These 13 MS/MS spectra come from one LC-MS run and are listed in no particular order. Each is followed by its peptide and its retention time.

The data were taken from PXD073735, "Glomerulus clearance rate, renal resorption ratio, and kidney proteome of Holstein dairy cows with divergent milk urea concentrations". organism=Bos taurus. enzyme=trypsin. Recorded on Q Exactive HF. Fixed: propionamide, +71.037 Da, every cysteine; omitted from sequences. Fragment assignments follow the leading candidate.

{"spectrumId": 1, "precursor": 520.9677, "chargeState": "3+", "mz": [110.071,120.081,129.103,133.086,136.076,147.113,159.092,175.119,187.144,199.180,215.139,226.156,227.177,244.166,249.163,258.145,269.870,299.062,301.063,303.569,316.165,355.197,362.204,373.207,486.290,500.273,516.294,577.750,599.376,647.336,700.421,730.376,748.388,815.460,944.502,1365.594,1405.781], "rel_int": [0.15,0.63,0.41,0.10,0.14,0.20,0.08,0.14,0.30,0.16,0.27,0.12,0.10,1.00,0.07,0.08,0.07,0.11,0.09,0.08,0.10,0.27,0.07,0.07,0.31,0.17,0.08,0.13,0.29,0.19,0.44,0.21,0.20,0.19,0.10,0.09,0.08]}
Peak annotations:
y1 147.113
y2 244.166
y3 373.207
y4 486.290
y5 599.376
y6 700.421
b2 258.145
b4 500.273
b5 647.336
b6 748.388
y1-H2O 129.103
y2-H2O 226.156
y3-H2O 355.197
b6-H2O 730.376
b8-H2O 944.502
int(TL-CO) 187.144
int(LI-CO) 199.180
int(TL) 215.139
int(LI) 227.177
int(LFT) 362.204
imm(F) 120.081
Proposed peptide: KEELFTLTLIEPK
Match probability: 99%
Other candidates: none in contention
Retention time: 72.4 min

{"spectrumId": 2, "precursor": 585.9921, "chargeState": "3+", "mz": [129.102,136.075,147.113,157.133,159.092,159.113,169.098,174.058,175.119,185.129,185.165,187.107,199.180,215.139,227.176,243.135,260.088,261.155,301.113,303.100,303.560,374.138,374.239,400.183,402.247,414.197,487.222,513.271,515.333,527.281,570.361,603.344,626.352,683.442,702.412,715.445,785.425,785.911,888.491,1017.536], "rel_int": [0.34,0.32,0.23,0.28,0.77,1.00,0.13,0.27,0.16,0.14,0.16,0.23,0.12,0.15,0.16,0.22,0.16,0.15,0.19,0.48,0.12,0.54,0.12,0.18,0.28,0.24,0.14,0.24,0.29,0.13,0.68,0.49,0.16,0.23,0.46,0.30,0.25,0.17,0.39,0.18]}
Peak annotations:
y1 147.113
y5 603.344
y6 702.412
y7 888.491
y8 1017.536
b4 400.183
b5 513.271
b6 626.352
y1-H2O 129.102
int(NDA) 301.113
int(NDAI) 414.197
imm(W) 159.092
Proposed peptide: VNDAIIIEWVNQTLK
Match probability: 99%
Other candidates: none in contention
Retention time: 82.2 min

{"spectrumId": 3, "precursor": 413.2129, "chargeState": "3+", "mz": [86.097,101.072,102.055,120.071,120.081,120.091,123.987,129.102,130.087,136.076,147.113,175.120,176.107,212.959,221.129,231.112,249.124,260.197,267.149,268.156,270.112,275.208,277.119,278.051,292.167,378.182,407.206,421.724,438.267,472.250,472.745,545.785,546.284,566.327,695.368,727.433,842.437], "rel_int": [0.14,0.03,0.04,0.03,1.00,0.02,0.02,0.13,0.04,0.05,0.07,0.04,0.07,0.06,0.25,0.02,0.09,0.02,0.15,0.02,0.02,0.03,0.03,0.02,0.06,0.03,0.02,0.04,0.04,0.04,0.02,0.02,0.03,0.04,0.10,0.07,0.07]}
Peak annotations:
y1 147.113
y2 275.208
y3 438.267
y4 566.327
y5 695.368
y6 842.437
y6 2+ 421.724
y7 2+ 472.250
y8 2+ 545.785
y1-H2O 129.102
y1-NH3 130.087
b3-H2O 378.182
a2 267.149
precursor-H2O 3+ 407.206
int(FT-CO) 221.129
int(FT-H2O) 231.112
int(FT) 249.124
int(FE) 277.119
int(YK) 292.167
imm(Q) 101.072
imm(E) 102.055
imm(F) 120.081
imm(Y) 136.076
y8 2+ 13C 546.284
Proposed peptide: FFTFEQYKK
Match probability: 99%
Other candidates: none in contention
Retention time: 45.7 min

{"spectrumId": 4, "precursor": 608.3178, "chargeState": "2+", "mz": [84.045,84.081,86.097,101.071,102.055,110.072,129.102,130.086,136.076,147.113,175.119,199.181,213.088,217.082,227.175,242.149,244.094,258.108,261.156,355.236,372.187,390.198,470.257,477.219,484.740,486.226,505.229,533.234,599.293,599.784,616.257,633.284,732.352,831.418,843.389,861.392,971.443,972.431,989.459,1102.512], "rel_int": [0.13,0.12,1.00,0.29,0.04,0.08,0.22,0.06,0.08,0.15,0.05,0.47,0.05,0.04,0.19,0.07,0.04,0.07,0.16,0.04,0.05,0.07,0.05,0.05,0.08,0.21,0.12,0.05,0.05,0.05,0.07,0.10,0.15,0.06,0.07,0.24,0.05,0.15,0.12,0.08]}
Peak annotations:
y1 147.113
y2 261.156
y3 390.198
y4 505.229
y5 633.284
y6 732.352
y7 861.392
y8 989.459
b2 227.175
b3 355.236
y1-H2O 129.102
y1-NH3 130.086
y3-H2O 372.187
y5-NH3 616.257
y7-H2O 843.389
y8-H2O 971.443
y8-NH3 972.431
y8-H2O 2+ 486.226
a2 199.181
int(LQ) 242.149
int(QD) 244.094
int(QE) 258.108
imm(E-H2O) 84.045
imm(K-NH3) 84.081
imm(L/I) 86.097
imm(Q) 101.071
imm(E) 102.055
Proposed peptide: LLQEVQDENK
Match probability: 90%
Other candidates: none in contention
Retention time: 28.4 min

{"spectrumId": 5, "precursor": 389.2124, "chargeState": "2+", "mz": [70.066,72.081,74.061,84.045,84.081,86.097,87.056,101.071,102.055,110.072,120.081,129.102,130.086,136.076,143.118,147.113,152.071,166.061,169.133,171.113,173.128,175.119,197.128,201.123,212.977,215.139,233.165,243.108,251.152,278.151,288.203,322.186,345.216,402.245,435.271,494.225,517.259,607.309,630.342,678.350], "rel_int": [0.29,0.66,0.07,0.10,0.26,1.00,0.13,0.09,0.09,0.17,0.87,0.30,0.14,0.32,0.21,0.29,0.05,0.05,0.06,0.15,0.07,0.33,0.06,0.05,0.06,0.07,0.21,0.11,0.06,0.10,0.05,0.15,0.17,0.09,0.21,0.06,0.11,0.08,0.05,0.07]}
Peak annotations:
y1 147.113
y2 278.151
y4 494.225
y5 607.309
y6 678.350
b2 171.113
y1-H2O 129.102
y1-NH3 130.086
a2 143.118
imm(V) 72.081
imm(T) 74.061
imm(K-NH3) 84.081
imm(L/I) 86.097
Proposed peptide: VALTDMK
Match probability: 98%
Other candidates: none in contention
Retention time: 31.2 min

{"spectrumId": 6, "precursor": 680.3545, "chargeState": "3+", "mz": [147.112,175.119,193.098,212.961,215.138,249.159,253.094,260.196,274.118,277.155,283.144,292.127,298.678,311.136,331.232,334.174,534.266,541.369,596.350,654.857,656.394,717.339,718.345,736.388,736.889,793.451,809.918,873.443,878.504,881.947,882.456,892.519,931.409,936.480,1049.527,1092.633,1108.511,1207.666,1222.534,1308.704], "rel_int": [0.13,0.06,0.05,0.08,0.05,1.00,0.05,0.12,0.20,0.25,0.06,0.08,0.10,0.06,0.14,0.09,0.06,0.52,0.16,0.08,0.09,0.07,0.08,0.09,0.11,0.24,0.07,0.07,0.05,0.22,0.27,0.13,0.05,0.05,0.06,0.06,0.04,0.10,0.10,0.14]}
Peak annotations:
y1 147.112
y2 260.196
y3 331.232
y5 541.369
y6 656.394
y7 793.451
y8 892.519
y10 1092.633
y11 1207.666
y12 1308.704
y12 2+ 654.857
y13 2+ 736.388
y14 2+ 809.918
y16 2+ 881.947
b2 277.155
b3 334.174
y16-NH3 2+ 873.443
a2 249.159
int(HD) 253.094
int(GSF-H2O) 274.118
int(FY-CO) 283.144
int(GSF) 292.127
int(FY) 311.136
y13 2+ 13C 736.889
y16 2+ 13C 882.456
Proposed peptide: YLGSFYTDSLVHDPLALK
Match probability: 99%
Other candidates: none in contention
Retention time: 76.2 min

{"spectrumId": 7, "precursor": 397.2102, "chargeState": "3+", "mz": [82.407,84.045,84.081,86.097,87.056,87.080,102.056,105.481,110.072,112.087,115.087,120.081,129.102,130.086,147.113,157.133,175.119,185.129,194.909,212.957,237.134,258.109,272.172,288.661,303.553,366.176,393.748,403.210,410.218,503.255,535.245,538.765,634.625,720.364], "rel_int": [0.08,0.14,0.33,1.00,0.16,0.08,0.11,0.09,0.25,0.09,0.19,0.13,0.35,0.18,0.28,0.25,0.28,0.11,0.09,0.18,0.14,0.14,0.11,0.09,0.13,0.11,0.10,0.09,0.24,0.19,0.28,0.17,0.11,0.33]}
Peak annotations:
y1 175.119
y5 535.245
y7 720.364
y8 2+ 410.218
y10 2+ 503.255
y11 2+ 538.765
b2 185.129
a2 157.133
int(AAD) 258.109
imm(E-H2O) 84.045
imm(K-NH3) 84.081
imm(L/I) 86.097
imm(E) 102.056
imm(R-NH3) 112.087
Proposed peptide: LAADVGKSGSER
Match probability: 99%
Other candidates: none in contention
Retention time: 13.9 min

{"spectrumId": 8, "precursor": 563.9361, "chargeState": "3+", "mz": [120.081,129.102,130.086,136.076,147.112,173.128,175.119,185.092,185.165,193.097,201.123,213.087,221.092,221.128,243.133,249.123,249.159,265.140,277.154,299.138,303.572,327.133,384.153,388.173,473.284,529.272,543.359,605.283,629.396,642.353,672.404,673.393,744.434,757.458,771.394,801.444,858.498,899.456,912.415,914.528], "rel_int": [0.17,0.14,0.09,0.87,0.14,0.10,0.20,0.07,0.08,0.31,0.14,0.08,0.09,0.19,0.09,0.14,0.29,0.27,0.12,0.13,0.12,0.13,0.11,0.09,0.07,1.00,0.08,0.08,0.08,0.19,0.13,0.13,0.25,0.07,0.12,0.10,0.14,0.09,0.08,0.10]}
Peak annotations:
y1 175.119
y4 529.272
y4 2+ 265.140
y5 642.353
y6 771.394
y7 899.456
b2 221.092
b3 384.153
a2 193.097
int(EL) 243.133
int(YL-CO) 249.159
int(YL) 277.154
int(YY-CO) 299.138
int(YY) 327.133
imm(Y) 136.076
Proposed peptide: GYYYLMQELPQER
Match probability: 99%
Other candidates: none in contention
Retention time: 63.4 min

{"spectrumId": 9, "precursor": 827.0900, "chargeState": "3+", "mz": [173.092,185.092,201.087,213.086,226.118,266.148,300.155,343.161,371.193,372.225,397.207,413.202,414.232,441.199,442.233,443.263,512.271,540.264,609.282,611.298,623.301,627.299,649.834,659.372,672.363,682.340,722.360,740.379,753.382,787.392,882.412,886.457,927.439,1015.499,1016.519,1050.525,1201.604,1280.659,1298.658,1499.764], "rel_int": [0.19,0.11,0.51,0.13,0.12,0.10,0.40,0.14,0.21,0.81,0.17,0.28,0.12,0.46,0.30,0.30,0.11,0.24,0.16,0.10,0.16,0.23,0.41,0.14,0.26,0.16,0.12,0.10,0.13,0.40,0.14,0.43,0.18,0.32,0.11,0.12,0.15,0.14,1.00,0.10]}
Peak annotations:
y4 372.225
y5 443.263
y7 672.363
y8 787.392
y9 886.457
y10 1015.499
y12 1201.604
y13 1298.658
y13 2+ 649.834
b2 201.087
b3 300.155
b4 371.193
b5 442.233
b8 753.382
b9 882.412
y13-H2O 1280.659
b11-H2O 1050.525
a2 173.092
a5 414.232
int(PS) 185.092
int(PD) 213.086
int(APG) 226.118
int(PSVE) 413.202
int(PDVE) 441.199
int(PSVEV) 512.271
int(PDVEV) 540.264
int(PDVEVS) 627.299
Proposed peptide: AEVAAPDVEVSLPSVEVDTQAPGAK
Match probability: 99%
Other candidates: none in contention
Retention time: 68.9 min

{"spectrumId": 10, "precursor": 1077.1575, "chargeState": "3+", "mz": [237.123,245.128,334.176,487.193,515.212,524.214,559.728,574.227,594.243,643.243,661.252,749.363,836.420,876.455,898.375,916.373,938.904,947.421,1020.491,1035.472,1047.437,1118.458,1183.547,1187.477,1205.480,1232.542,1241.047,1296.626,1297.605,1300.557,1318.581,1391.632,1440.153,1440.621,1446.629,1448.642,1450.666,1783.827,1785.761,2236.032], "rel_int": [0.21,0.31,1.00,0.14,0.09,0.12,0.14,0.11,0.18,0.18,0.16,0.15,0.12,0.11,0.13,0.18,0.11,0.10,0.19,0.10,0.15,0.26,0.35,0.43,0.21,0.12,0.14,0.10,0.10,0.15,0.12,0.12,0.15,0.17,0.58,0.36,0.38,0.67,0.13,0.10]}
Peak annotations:
y2 237.123
y3 334.176
y7 749.363
y9 1020.491
y10 1183.547
y11 1296.626
y16 1783.827
b4 487.193
b5 574.227
b6 661.252
b9 916.373
b10 1047.437
b10 2+ 524.214
b11 1118.458
b11 2+ 559.728
b12 1205.480
b13 1318.581
b14 1446.629
b23 2+ 1241.047
b26 2+ 1391.632
b27 2+ 1448.642
b6-H2O 643.243
b9-H2O 898.375
b10-H2O 2+ 515.212
b12-H2O 1187.477
b12-H2O 2+ 594.243
b13-H2O 1300.557
b23-NH3 2+ 1232.542
b27-NH3 2+ 1440.153
int(PF) 245.128
Proposed peptide: DSFHSSPASMASLQPTSSDIYRDPFGNPFA
Match probability: 99%
Other candidates: none in contention
Retention time: 78.9 min

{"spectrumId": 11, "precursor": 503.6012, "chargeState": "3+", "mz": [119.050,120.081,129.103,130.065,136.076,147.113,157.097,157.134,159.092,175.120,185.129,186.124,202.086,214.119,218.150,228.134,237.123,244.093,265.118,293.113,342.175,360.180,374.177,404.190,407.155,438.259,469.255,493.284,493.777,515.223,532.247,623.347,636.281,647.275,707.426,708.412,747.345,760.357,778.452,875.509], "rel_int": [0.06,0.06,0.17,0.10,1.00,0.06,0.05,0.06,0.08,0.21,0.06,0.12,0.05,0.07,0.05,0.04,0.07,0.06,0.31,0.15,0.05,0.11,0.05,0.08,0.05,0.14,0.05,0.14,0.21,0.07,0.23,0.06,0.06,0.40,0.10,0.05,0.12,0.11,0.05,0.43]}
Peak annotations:
y1 175.120
y6 707.426
y7 778.452
y8 875.509
y8 2+ 438.259
b2 293.113
b3 407.155
y9-H2O 2+ 493.284
y9-NH3 2+ 493.777
a2 265.118
int(NV-CO) 186.124
int(NV) 214.119
int(VQ) 228.134
int(EN) 244.093
int(NVQ) 342.175
imm(F) 120.081
imm(Y) 136.076
Proposed peptide: YENVQPAGSFKIR
Match probability: 99%
Other candidates: none in contention
Likely also present: YDKGPWLDQNDR (3+, m/z 502.90): y3 404.190, y4 532.247, y5 647.275, b6 747.345, y6 760.357
Retention time: 37.4 min

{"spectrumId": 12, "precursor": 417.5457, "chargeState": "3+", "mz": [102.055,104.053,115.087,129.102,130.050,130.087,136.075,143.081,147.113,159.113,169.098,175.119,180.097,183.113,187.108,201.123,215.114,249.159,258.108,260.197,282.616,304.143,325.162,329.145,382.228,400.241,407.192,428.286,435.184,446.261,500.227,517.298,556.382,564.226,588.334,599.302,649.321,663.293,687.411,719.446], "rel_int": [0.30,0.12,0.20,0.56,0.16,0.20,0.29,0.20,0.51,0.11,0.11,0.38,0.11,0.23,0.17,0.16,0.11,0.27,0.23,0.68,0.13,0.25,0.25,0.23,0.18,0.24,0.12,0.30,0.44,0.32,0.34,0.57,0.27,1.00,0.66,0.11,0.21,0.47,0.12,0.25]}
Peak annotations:
y1 147.113
y2 260.197
y4 446.261
y5 517.298
y6 588.334
b2 304.143
b3 435.184
b4 564.226
b4 2+ 282.616
b5 663.293
y1-H2O 129.102
y1-NH3 130.087
b4-CH4SO 500.227
a3 407.192
int(AA-CO) 115.087
int(AA) 143.081
int(AAD) 258.108
int(AAAD) 329.145
imm(E) 102.055
imm(M) 104.053
Proposed peptide: RM(+15.99)MEVAAADIK
Match probability: 90%
Other candidates: RMM(+15.99)EVAAADIK [10%]
Retention time: 26.7 min

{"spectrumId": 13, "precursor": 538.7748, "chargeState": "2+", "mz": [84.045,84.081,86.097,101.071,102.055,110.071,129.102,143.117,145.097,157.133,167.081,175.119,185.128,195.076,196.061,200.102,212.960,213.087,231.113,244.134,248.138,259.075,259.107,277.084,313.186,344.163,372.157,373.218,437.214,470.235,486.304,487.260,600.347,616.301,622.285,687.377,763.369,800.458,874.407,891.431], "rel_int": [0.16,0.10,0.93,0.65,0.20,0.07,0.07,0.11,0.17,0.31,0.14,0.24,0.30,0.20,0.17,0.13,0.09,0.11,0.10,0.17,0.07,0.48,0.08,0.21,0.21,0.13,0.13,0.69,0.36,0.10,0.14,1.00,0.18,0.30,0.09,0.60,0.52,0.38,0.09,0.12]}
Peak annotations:
y1 175.119
y3 373.218
y4 486.304
y5 600.347
y6 687.377
y7 800.458
b2 277.084
b2-CH4SO 213.087
b2-H2O 259.075
b3-H2O 372.157
a1 102.055
imm(E-H2O) 84.045
imm(L/I) 86.097
Proposed peptide: EM(+15.99)ISNIPTR
Match probability: 99%
Other candidates: none in contention
Likely also present: LAQFEPSQR (2+, m/z 538.28): b2 185.128, b3 313.186, y4 487.260, y5 616.301, y6 763.369, y7 891.431
Retention time: 28.5 min